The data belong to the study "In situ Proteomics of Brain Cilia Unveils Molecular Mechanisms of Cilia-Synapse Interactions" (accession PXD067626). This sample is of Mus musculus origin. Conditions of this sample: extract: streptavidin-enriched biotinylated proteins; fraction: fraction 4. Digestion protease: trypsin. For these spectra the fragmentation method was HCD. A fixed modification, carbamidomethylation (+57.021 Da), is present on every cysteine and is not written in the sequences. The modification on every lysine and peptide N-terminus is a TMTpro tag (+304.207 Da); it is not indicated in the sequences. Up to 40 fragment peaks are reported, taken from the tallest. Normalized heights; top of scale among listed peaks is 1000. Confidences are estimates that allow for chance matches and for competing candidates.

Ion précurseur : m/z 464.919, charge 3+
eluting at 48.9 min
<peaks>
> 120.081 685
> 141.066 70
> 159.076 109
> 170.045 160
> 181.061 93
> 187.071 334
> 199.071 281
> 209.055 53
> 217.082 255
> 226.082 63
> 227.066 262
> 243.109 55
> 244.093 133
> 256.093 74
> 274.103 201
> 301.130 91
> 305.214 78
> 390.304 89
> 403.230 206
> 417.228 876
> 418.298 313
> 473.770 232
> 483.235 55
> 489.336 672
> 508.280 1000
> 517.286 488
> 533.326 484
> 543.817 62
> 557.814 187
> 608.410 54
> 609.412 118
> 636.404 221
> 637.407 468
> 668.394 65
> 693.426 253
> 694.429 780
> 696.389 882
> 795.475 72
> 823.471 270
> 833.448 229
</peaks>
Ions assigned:
* 418.30 = b1 +L
* 533.33 = b2 +D
* 696.39 = b3 +Y
* 833.45 = b4 +H
* 417.23 = b4(2+)
* 473.77 = b5(2+) +I
* 517.29 = b6(2+) +S
* 243.11 = y2-H2O
* 244.09 = y2-NH3
* 508.28 = b6-H2O(2+)
* 557.81 = b7-H2O(2+)
* 390.30 = a1
* 668.39 = a3
* 301.13 = int(YH)
* 305.21 = cleaved tag
Peptide call: LDYHISVQN
Probability correct: 99%
Next best: nothing close
Modifications: only the fixed ones
Chemical formula: C56[13C]7H98N14[15N]2O19
Calculated mass: 1391.7370 Da
Bond coverage: 6 of 8
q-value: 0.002
Precursor neutral mass: 1391.735 Da
Residues whose order the peaks leave open: V7-N9